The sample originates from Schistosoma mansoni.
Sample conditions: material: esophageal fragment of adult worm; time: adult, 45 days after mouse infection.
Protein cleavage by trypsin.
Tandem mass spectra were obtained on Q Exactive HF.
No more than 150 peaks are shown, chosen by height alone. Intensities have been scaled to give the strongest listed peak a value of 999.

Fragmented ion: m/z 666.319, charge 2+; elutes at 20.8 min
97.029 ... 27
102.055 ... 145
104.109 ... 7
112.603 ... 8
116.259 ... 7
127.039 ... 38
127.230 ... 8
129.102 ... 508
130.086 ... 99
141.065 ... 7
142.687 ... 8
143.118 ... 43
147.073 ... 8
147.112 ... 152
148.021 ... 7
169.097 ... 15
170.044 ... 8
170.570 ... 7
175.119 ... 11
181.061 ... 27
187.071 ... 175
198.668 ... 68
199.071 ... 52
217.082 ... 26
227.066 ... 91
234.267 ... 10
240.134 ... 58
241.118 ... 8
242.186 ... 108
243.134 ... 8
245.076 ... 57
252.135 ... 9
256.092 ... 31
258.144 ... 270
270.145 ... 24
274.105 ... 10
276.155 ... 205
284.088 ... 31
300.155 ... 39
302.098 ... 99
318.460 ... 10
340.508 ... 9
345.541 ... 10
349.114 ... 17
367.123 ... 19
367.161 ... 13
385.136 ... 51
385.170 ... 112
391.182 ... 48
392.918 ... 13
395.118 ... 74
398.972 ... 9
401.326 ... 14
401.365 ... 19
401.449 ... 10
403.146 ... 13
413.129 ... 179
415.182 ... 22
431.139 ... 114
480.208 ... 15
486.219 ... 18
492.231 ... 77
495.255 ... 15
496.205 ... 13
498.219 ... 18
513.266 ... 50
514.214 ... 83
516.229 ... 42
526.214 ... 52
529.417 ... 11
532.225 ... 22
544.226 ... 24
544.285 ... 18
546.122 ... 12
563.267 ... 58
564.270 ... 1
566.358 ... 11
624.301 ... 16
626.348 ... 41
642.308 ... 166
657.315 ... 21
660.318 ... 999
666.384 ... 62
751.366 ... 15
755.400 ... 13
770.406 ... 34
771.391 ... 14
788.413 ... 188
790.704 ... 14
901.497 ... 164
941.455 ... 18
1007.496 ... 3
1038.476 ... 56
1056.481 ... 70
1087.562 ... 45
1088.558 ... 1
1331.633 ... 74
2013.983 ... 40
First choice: EDGELKPATDEK
Confidence: near certain
Modified residues: none; Chemical formula: C55H90N14O24; Calculated monoisotopic mass: 1330.6252 Da; Intensity explained: 81%; From protein: ATP synthase subunit alpha (G4VLJ0); Position in protein: 520-531; Organism: Schistosoma mansoni; Precursor neutral mass: 1330.623 Da; Residues whose order the peaks leave open: E1-D2
Annotated peaks: [(660.318, "y6"), (129.102, "y1-H2O"), (258.144, "y2-H2O"), (276.155, "y2"), (788.413, "y7"), (413.129, "b4-H2O"), (187.071, "internal GE"), (642.308, "y6-H2O"), (901.497, "y8"), (147.112, "y1"), (102.055, "a1"), (431.139, "b4"), (385.170, "internal PATD"), (242.186, "internal LK"), (130.086, "y1-NH3"), (302.098, "b3"), (227.066, "b2-H2O"), (514.214, "internal PATDE"), (492.231, "y4"), (1331.633, "precursor"), (1056.481, "b10"), (563.267, "y5"), (245.076, "b2"), (1038.476, "b10-H2O"), (526.214, "b5-H2O"), (391.182, "y3"), (1087.562, "y10"), (516.229, "a5"), (300.155, "internal GEL"), (770.406, "y7-H2O"), (284.088, "b3-H2O"), (217.082, "a2"), (270.145, "internal PAT"), (544.226, "b5"), (415.182, "internal DGEL"), (657.315, "precursor-H2O++"), (941.455, "b9"), (544.285, "y10++"), (169.097, "internal PA"), (751.366, "b7-H2O"), (771.391, "y7-NH3"), (403.146, "a4"), (274.105, "a3"), (252.135, "internal PAT-H2O"), (243.134, "internal EL"), (1088.558, "y10 isotope"), (564.270, "y5 isotope")]